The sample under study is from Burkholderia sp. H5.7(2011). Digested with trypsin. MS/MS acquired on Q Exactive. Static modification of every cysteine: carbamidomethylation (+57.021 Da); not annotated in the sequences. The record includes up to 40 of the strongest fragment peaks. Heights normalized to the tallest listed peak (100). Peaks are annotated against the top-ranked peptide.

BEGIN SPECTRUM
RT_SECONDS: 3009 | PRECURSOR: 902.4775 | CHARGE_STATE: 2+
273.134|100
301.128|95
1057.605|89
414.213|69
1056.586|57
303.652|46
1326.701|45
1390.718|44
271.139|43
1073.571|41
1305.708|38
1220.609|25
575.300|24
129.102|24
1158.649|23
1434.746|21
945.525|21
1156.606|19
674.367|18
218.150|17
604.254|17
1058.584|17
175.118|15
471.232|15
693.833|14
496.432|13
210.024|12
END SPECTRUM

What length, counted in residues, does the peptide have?
The peptide is 16 residues long.

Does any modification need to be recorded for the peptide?
Yes, list oxidation on M6.

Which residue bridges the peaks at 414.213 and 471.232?
The distance between the peaks is 57.019, which fits the residue mass of glycine (G), 57.021.

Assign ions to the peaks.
{"218.150": "y2 +AK", "575.300": "y5 +EEV", "674.367": "y6 +V", "945.525": "y9 +GTL", "1073.571": "y10 +Q", "1220.609": "y11 +M[Oxidation]", "1390.718": "y13 +GL", "301.128": "b2 +NW", "414.213": "b3 +L", "471.232": "b4 +G", "129.102": "y1-H2O", "1156.606": "y11-CH4SO", "273.134": "a2"}

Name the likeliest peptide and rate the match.
NWLGLM[Oxidation]QGTLVEEVAK (highly likely)

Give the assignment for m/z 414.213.
The signal at m/z 414.213 corresponds to b3, namely the first 3 residues (NWL), charge 1+.

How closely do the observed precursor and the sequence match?
The calculated value is m/z 902.4691, and the resulting error is +9.3 ppm.

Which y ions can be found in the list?
y2, y5, y6, y9, y10, y11 and y13.

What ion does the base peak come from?
At m/z 273.134: a2, corresponding to the first 2 residues (NW), charge 1+, minus CO.